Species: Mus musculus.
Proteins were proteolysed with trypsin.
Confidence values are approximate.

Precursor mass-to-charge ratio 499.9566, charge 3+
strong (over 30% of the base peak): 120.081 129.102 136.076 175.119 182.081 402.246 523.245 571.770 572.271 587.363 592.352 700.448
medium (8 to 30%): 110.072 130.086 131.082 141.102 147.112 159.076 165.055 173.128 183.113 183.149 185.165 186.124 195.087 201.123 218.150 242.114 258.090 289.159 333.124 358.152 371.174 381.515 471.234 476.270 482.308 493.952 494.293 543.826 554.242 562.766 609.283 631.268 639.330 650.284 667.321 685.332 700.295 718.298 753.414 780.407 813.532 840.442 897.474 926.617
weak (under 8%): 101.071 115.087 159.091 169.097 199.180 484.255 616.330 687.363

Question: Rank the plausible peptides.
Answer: EGKPC[Carbamidomethyl]IIIK[Carbamidomethyl]LNR - 90%

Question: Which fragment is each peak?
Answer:
159.076 → a2
175.119 → y1
289.159 → y2
371.174 → internal PC[Carbamidomethyl]I
402.246 → y3
493.952 → precursor-H2O+++
543.826 → y8++
554.242 → b5-H2O
587.363 → y4
592.352 → y9++
667.321 → b6-H2O
685.332 → b6
700.448 → y5
780.407 → b7-H2O
813.532 → y6
926.617 → y7

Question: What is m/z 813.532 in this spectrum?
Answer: The peak at m/z 813.532 belongs to y6, i.e. the last 6 residues (IIKLNR), charge 1+.

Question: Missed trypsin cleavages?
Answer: Missed sites: 0.